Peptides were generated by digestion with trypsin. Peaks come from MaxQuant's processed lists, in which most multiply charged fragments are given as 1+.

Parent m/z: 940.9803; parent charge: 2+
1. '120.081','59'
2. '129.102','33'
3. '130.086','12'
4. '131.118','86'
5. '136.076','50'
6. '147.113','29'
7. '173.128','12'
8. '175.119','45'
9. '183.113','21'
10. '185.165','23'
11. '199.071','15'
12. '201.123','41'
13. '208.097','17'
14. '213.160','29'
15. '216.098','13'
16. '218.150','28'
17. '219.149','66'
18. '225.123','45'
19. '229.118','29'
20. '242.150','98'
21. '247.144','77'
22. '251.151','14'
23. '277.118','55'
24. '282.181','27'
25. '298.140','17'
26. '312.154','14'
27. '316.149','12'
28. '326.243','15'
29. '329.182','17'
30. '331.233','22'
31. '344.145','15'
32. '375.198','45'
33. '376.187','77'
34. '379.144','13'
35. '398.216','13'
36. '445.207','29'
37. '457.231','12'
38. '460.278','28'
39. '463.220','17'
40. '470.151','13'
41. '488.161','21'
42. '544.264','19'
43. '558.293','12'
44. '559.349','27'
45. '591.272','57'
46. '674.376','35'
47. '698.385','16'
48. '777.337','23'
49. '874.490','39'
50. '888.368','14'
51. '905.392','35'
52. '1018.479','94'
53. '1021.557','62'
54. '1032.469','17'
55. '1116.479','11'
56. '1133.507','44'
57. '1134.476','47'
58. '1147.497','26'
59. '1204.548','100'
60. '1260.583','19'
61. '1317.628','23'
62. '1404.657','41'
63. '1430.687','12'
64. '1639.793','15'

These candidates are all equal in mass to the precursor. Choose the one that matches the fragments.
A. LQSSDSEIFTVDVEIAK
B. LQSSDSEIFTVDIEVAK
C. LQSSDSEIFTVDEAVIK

Selected: A, LQSSDSEIFTVDVEIAK. Count of matched b and y ions: 11 for A, 9 for B and 8 for C.

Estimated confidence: 0.99
Assigned peaks: 147.113 y1 +K, 218.150 y2 +A, 331.233 y3 +I, 460.278 y4 +E, 559.349 y5 +V, 674.376 y6 +D, 874.490 y8 +TV, 1021.557 y9 +F, 1639.793 y15, 242.150 b2 +LQ, 329.182 b3 +S, 129.102 y1-H2O, 130.086 y1-NH3, 201.123 y2-NH3, 225.123 b2-NH3, 312.154 b3-NH3, 1404.657 b13-NH3, 298.140 internal-TVD-H2O, 316.149 internal-TVD, 344.145 internal-DVE, 457.231 internal-DVEI, 463.220 internal-FTVD, 120.081 imm(F)